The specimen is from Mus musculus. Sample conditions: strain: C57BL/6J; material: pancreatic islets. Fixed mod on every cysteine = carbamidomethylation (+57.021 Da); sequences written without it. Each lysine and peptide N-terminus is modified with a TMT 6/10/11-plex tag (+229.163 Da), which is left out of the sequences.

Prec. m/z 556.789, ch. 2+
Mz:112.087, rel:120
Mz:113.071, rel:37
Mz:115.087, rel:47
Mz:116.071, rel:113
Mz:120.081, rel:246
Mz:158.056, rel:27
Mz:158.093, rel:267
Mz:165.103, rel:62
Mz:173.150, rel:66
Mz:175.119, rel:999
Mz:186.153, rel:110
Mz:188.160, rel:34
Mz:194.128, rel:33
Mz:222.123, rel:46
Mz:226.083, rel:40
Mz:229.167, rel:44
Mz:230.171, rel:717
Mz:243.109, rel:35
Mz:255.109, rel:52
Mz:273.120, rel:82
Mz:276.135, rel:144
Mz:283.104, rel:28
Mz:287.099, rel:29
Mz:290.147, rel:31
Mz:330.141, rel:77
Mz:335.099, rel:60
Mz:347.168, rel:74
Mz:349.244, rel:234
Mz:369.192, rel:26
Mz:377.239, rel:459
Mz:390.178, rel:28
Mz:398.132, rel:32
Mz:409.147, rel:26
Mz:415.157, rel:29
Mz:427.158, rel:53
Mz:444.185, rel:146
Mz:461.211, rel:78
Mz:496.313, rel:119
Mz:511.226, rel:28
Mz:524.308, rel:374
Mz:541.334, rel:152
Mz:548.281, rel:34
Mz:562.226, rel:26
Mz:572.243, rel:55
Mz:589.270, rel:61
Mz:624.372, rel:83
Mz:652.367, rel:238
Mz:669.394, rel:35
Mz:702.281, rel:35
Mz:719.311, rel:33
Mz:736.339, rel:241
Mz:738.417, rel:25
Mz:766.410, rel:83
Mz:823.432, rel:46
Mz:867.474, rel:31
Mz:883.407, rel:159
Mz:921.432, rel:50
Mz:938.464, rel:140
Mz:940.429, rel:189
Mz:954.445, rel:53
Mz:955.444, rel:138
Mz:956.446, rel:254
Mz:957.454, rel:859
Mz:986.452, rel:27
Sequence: FFQNGN(deam)R - confident
Modifications: deamidation on N6
Molecular formula: C47[13C]4H74N13[15N]O14
Monoisotopic mass: 1111.5613 Da
Share of listed intensity explained: 65%
Bonds covered: 6 of 6
Measured neutral mass: 1111.563 Da
Order not fixed by the main ion series: none
Peak labels: [(112.087, "imm R-NH3"), (120.081, "imm F"), (158.093, "y1-NH3"), (175.119, "y1"), (230.171, "intact tag"), (243.109, "internal QN"), (273.120, "y2-NH3"), (276.135, "internal FQ"), (287.099, "internal NGN(deam)"), (290.147, "y2"), (330.141, "y3-NH3"), (347.168, "y3"), (349.244, "a1"), (377.239, "b1"), (390.178, "internal FQN"), (415.157, "internal QNGN(deam)"), (444.185, "y4-NH3"), (461.211, "y4"), (496.313, "a2"), (524.308, "b2"), (548.281, "precursor-NH3^2"), (572.243, "y5-NH3"), (589.270, "y5"), (624.372, "a3"), (652.367, "b3"), (719.311, "y6-NH3"), (736.339, "y6"), (738.417, "a4"), (766.410, "b4"), (823.432, "b5"), (921.432, "b6-NH3"), (938.464, "b6")]